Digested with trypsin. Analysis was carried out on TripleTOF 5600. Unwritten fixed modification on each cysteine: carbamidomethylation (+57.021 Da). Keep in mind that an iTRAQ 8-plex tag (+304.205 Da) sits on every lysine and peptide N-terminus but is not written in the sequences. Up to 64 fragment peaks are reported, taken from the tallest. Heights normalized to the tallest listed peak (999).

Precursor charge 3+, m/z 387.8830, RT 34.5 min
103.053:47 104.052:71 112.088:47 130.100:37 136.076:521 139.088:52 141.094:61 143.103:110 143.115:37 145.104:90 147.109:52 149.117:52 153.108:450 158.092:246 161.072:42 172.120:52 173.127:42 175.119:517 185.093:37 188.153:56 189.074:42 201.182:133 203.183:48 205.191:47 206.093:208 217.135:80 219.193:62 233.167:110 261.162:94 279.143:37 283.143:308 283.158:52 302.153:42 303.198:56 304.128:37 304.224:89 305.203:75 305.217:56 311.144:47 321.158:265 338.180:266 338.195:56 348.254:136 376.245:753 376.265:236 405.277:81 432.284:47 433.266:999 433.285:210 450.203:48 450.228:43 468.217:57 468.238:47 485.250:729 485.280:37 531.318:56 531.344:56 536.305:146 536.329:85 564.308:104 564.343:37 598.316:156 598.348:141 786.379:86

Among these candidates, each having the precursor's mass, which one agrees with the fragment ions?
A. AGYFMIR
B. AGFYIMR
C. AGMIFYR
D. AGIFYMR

Candidate C. Count of matched b and y ions: 3 for A, 3 for B, 6 for C and 3 for D.

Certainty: 0.99
Interpreted peaks:
175.119  y1 +R
338.180  y2 +Y
485.250  y3 +F
786.379  y6 +GMI
376.245  b1 +A
433.266  b2 +G
564.308  b3 +M
158.092  y1-NH3
321.158  y2-NH3
468.217  y3-NH3
348.254  a1
405.277  a2
536.305  a3
302.153  int GMI
104.052  Imm-M
136.076  Imm-Y